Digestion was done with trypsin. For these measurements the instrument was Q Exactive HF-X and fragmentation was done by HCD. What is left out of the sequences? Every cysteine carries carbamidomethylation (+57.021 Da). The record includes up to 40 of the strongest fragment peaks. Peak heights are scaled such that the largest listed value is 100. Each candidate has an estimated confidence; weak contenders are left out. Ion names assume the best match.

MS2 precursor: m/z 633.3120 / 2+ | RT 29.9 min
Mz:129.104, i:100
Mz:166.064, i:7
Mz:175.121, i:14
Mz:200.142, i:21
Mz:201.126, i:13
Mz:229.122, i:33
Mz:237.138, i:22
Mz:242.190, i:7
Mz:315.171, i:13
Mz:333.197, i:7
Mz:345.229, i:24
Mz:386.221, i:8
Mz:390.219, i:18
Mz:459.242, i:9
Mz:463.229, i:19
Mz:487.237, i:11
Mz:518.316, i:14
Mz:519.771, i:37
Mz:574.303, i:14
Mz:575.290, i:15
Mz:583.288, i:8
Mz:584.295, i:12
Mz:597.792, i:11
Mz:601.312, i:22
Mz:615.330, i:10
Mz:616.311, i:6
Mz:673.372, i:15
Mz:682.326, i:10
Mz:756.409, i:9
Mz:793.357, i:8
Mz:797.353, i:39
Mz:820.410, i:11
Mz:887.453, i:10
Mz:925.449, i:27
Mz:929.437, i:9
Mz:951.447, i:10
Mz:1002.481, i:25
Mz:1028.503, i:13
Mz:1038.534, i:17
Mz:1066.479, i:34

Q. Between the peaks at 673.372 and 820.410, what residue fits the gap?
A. The spacing comes out at 147.038. That corresponds to methionine (M) with oxidation, residue mass 147.035.

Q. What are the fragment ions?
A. 175.121 [y1]; 200.142 [b2]; 315.171 [b3]; 345.229 [y3]; 574.303 [y5]; 597.792 [y10(2+)]; 601.312 [prec-CH4SO(2+)]; 673.372 [y6]; 756.409 [y7-CH4SO]; 820.410 [y7]; 887.453 [y8-CH4SO]; 951.447 [y8]; 1002.481 [y9-CH4SO]; 1066.479 [y9]

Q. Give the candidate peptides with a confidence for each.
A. AKDMM[+15.9949]VNDGIR (strong, 95%)

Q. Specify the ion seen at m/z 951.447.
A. At m/z 951.447 the ion is y8, which denotes the last 8 residues (MMVNDGIR), charge 1+.